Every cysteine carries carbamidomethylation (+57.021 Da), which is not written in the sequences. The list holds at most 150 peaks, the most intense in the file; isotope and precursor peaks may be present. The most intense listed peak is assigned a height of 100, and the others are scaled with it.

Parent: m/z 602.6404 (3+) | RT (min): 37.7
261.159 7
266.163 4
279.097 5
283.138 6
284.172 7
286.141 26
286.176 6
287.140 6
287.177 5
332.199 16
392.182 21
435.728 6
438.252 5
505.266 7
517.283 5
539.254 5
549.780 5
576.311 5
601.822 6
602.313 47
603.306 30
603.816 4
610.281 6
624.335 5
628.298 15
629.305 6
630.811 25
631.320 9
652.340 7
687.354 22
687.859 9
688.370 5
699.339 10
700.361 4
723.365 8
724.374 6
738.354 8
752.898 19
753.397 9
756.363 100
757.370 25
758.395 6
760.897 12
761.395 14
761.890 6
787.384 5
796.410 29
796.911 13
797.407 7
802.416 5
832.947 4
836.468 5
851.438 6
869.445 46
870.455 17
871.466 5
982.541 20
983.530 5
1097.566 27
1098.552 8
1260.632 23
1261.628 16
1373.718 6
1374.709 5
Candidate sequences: {"DVAFLYDLLGASQEHK": 0.99}
Modifications: none
Chemical formula: C82H124N20O26
Mass error: -0.1 ppm
Explained intensity: 68%
Cleavages seen: 11 of 15
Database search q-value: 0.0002
From protein: PrkA protein (prkA, Q1D060)
Residues: 309-324
Protein's organism: Myxococcus xanthus
Cleavage: one end was not made by the enzyme
Fragment assignments: 756.363 y7, 869.445 y8, 796.410 y14^2, 1097.566 y10, 286.141 b3, 757.370 y7 iso1, 630.811 y11^2, 1260.632 y11, 687.354 y12^2, 392.182 internal LYD, 982.541 y9, 870.455 y8 iso1, 1261.628 y11 iso1, 332.199 internal AFL, 628.298 y5, 761.395 y13^2 iso1, 796.911 y14^2 iso1, 760.897 y13^2, 699.339 y6, 687.859 y12^2 iso1, 738.354 y7-18, 505.266 internal LYDL, 261.159 internal FL, 284.172 y2, 797.407 y14^2 iso2, 761.890 y13^2 iso2, 851.438 y8-18, 629.305 y5 iso1, 1373.718 y12, 279.097 internal YD, 871.466 y8 iso2, 539.254 internal FLYD, 266.163 y2-18

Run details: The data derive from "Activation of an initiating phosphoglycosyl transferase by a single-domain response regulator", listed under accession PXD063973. The sample was taken from Myxococcus xanthus DK 1622. The sample: strain: DK1622 background; material: cells. The digest was prepared with trypsin. Fragmentation by HCD; spectra measured on Orbitrap Exploris 480.